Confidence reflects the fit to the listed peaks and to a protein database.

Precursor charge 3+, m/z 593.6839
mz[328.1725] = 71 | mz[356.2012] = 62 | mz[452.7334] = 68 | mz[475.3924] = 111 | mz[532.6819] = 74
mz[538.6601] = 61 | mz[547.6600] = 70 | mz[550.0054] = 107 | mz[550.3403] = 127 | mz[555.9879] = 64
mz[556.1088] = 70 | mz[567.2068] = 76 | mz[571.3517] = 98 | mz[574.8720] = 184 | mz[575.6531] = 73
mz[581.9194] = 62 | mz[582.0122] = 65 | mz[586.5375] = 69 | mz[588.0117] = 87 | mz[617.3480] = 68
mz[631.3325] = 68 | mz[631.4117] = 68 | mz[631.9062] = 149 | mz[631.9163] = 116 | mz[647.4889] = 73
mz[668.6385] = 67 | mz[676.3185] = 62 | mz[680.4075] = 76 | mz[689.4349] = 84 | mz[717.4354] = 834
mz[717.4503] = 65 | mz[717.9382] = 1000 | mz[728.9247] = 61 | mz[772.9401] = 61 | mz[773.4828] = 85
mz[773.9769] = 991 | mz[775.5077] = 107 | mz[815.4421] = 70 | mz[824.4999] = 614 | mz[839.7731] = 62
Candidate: MTLGDIVYKRVSKRI (strong)
Modifications: none | Calculated mass: 1778.0237 Da | Precursor error: +3.5 ppm | Intensity explained: 65% | Protein's organism: Mus musculus | Neutral mass: 1778.030 Da
Fragment annotation: y12++ isotope 717.94; y13++ 773.98; y12++ 717.44; y14++ 824.50; y9++ 574.87; y14+++ isotope 550.34; y14+++ 550.01; precursor-NH3+++ 588.01; y11-NH3++ 680.41; b3-H2O 328.17; y10++ 631.41

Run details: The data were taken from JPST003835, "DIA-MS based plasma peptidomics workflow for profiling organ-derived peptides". organism=Mus musculus. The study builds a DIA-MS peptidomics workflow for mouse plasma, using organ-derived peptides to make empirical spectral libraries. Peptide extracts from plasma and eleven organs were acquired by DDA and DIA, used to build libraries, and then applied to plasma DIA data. Conditions of this sample: material: liver; extract: endogenous peptide extract. Peptides analyzed as is, no protease digest. Spectra from timsTOF HT.